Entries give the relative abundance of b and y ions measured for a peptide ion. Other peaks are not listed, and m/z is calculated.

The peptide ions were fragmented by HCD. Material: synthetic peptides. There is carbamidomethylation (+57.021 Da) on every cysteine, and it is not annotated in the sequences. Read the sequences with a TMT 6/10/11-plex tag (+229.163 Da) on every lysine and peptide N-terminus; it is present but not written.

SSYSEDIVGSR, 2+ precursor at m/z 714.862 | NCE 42
<pre>
[175.119, 100] "y1"
[262.151, 15] "y2"
[317.202, 43] "b1"
[319.172, 26] "y3"
[404.234, 32] "b2"
[418.241, 18] "y4"
[531.325, 94] "y5"
[567.298, 21] "b3"
[646.352, 14] "y6"
[654.330, 14] "b4"
[775.394, 3] "y7"
[783.372, 12] "b5"
[862.427, 7] "y8"
[898.399, 98] "b6"
[1011.483, 10] "b7"
[1025.490, 4] "y9"
[1110.552, 2] "b8"
[1112.522, 6] "y10"
[1254.605, 3] "b10"
</pre>

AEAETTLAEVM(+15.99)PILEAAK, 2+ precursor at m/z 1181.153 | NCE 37
<pre>
[301.207, 35] "b1"
[376.276, 87] "y1"
[430.250, 59] "b2"
[447.313, 51] "y2"
[501.287, 35] "b3"
[518.350, 82] "y3"
[630.330, 82] "b4"
[647.393, 40] "y4"
[731.377, 63] "b5"
[760.477, 41] "y5"
[832.425, 65] "b6"
[945.509, 69] "b7"
[970.613, 100] "y7"
[1016.546, 83] "b8"
[1145.589, 81] "b9"
[1244.657, 47] "b10"
[1391.693, 10] "b11"
</pre>

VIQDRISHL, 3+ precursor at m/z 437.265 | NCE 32
<pre>
[132.102, 15] "y1"
[269.161, 6] "y2"
[313.193, 5] "y5^2+"
[329.239, 15] "b1"
[356.193, 4] "y3"
[421.258, 28] "b5^2+"
[442.323, 10] "b2"
[469.277, 2] "y4"
[477.800, 8] "b6^2+"
[491.277, 4] "y8^2+"
[521.316, 100] "b7^2+"
[570.381, 2] "b3"
[589.846, 58] "b8^2+"
[685.408, 9] "b4"
[740.405, 1] "y6"
[868.464, 2] "y7"
[981.548, 2] "y8"
[1041.625, 2] "b7"
</pre>

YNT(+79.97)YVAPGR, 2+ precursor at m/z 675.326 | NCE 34
<pre>
[175.119, 74] "y1"
[232.140, 4] "y2"
[329.193, 100] "y3"
[393.234, 44] "b1"
[400.230, 81] "y4"
[499.299, 23] "y5"
[507.276, 32] "b2"
[662.362, 91] "y6"
[950.422, 24] "b5"
[1021.459, 18] "b6"
</pre>

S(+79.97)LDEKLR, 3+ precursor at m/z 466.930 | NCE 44
<pre>
[175.119, 100] "y1"
[288.203, 8] "y2"
[323.234, 14] "y3^2+"
[387.755, 56] "y4^2+"
[397.169, 8] "b1"
[445.269, 13] "y5^2+"
[501.811, 8] "y6^2+"
[625.280, 5] "b3"
</pre>

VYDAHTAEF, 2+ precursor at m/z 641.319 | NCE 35
<pre>
[166.086, 5] "y1"
[295.129, 3] "y2"
[329.239, 10] "b1"
[408.216, 71] "b5^2+"
[458.740, 64] "b6^2+"
[492.302, 5] "b2"
[494.258, 15] "b7^2+"
[558.780, 18] "b8^2+"
[604.273, 2] "y5"
[607.329, 86] "b3"
[675.310, 1] "y6"
[678.366, 100] "b4"
[815.425, 10] "b5"
</pre>

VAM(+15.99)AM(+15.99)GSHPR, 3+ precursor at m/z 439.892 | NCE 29
<pre>
[175.119, 7] "y1"
[205.119, 11] "y3^2+"
[248.635, 5] "y4^2+"
[272.172, 67] "y2"
[277.146, 9] "y5^2+"
[329.239, 10] "b1"
[350.663, 11] "y6^2+"
[386.182, 7] "y7^2+"
[400.276, 68] "b2"
[409.231, 27] "y3"
[496.263, 19] "y4"
[523.752, 4] "b8^2+"
[547.311, 43] "b3"
[553.284, 100] "y5"
[618.348, 55] "b4"
[700.320, 12] "y6"
</pre>

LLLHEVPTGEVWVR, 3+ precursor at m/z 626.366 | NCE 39
<pre>
[175.119, 11] "y1"
[274.187, 2] "y2"
[343.254, 8] "b1"
[353.744, 79] "b4^2+"
[418.266, 74] "b5^2+"
[456.338, 30] "b2"
[460.267, 4] "y3"
[467.800, 7] "b6^2+"
[472.253, 6] "y8^2+"
[559.335, 10] "y4"
[569.422, 100] "b3"
[688.378, 1] "y5"
[706.481, 10] "b4"
[745.399, 13] "y6"
[835.524, 12] "b5"
[846.447, 15] "y7"
[934.592, 3] "b6"
[943.500, 63] "y8"
[1042.568, 7] "y9"
[1171.611, 3] "y10"
</pre>

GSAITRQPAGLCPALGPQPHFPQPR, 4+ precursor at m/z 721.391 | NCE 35
<pre>
[175.119, 4] "y1"
[272.172, 5] "y2"
[287.192, 1] "b1"
[374.224, 1] "b2"
[391.209, 5] "y6^2+"
[400.230, 1] "y3"
[408.250, 4] "b6^2+"
[439.735, 15] "y7^2+"
[445.261, 2] "b3"
[472.280, 3] "b7^2+"
[481.261, 2] "y13^3+"
[497.283, 31] "y4"
[552.291, 4] "y9^2+"
[556.325, 5] "b9^2+"
[558.345, 4] "b4"
[580.802, 8] "y10^2+"
[584.835, 18] "b10^2+"
[637.344, 2] "y11^2+"
[641.377, 33] "b11^2+"
[644.352, 25] "y5"
[659.393, 1] "b5"
[721.389, 100] "y13^2+"
[747.070, 3] "b20^3+"
[769.919, 6] "b13^2+"
[781.410, 12] "y6"
[796.093, 1] "b21^3+"
[801.404, 1] "y14^2+"
[805.438, 62] "b14^2+"
[815.494, 1] "b6"
[861.980, 27] "b15^2+"
[871.130, 1] "b23^3+"
[878.463, 61] "y7"
[890.490, 41] "b16^2+"
[903.481, 1] "b24^3+"
[939.017, 1] "b17^2+"
[943.552, 1] "b7"
[970.502, 1] "y18^2+"
[1003.046, 14] "b18^2+"
[1006.522, 4] "y8"
[1103.574, 10] "y9"
[1160.596, 18] "y10"
[1168.664, 1] "b10"
[1273.680, 5] "y11"
[1281.748, 2] "b11"
[1344.717, 1] "y12"
[1441.770, 4] "y13"
</pre>

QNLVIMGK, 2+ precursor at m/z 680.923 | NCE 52
<pre>
[358.229, 86] "b1"
[376.276, 12] "y1"
[433.297, 18] "y2"
[472.272, 100] "b2"
[564.338, 10] "y3"
[585.356, 35] "b3"
[677.422, 4] "y4"
[684.424, 10] "b4"
[797.508, 1] "b5"
</pre>

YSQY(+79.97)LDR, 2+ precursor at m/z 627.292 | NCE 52
<pre>
[175.119, 100] "y1"
[290.146, 8] "y2"
[393.234, 28] "b1"
[403.230, 5] "y3"
[480.266, 32] "b2"
[608.324, 31] "b3"
[646.260, 1] "y4"
[851.354, 2] "b4"
[861.350, 2] "y6"
</pre>